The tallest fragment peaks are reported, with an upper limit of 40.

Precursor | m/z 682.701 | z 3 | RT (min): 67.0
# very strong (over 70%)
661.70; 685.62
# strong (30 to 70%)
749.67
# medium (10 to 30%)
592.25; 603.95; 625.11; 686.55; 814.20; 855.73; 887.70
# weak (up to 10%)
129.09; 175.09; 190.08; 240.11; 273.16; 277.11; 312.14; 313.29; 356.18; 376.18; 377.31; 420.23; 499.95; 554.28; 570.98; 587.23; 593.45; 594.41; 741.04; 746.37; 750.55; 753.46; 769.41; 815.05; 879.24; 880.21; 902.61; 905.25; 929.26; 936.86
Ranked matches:
* [Acetyl]-MVM[Oxidation]EKPSPLLVGREFVR | 70%
* [Acetyl]-M[Oxidation]VMEKPSPLLVGREFVR | 20%
Precursor neutral mass: 2045.081 Da
Ion assignments (best match):
* 175.09 = y1+
* 273.16 = b2+
* 420.23 = b3+
* 592.25 = y15+++
* 625.11 = y16+++ or b16+++
* 661.70 = b12-H2O++
* 685.62 = y12++
* 749.67 = y13++
* 814.20 = y14++
* 887.70 = y15++

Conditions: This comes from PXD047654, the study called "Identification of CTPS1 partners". Sample organism: Homo sapiens. Cleavage enzyme: trypsin. Measured on Orbitrap Fusion (HCD). MS2 resolution: low (0.5 m/z tolerance).